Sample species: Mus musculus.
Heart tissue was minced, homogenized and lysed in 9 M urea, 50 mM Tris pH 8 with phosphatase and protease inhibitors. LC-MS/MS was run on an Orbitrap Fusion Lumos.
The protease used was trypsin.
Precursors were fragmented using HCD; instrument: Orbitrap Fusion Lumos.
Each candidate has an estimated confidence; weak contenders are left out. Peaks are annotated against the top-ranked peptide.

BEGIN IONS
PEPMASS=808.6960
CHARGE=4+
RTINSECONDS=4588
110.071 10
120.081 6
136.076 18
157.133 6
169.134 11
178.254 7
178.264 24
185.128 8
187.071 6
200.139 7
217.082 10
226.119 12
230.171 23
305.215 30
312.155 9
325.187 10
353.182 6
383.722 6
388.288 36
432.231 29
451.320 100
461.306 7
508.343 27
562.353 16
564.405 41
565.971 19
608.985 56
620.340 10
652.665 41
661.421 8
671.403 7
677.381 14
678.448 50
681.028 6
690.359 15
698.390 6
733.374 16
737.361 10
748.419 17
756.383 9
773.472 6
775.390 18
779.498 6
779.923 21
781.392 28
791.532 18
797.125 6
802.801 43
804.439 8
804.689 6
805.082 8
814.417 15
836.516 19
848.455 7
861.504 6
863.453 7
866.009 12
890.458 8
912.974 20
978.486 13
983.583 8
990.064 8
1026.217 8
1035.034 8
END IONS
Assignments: y1 +K[+304.2071] 451.320; y2 +I 564.405; y3 +N 678.448; y4 +T 779.498; y5 +G 836.516; y6 +F 983.583; y9^2 +WK[+304.2071]E 866.009; y11^2 +TF 990.064; b2 +IA 185.128; b5 +DEK[+304.2071] 861.504; y3-17 661.421; a2 157.133; precursor-17^4 804.439; internal DEK[+304.2071] 677.381; internal ADEK[+304.2071] 748.419; immonium F 120.081; immonium Y 136.076; tag ion 305.215; precursor-17^4 isotope 804.689
Putative peptide: IADEK[+304.2071]YNDTFWK[+304.2071]EFGTNIK[+304.2071] (almost certain, 99%)
Modifications: a TMTpro tag on K5, a TMTpro tag on K12 and a TMTpro tag on K19
Molecular formula: C131[13C]21H230N28[15N]6O42
Bonds covered: 10 of 18
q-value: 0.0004
Neutral mass: 3230.755 Da
Residues whose order the peaks leave open: I1-A2, D3-K5, Y6-D8, T9-F10, W11-E13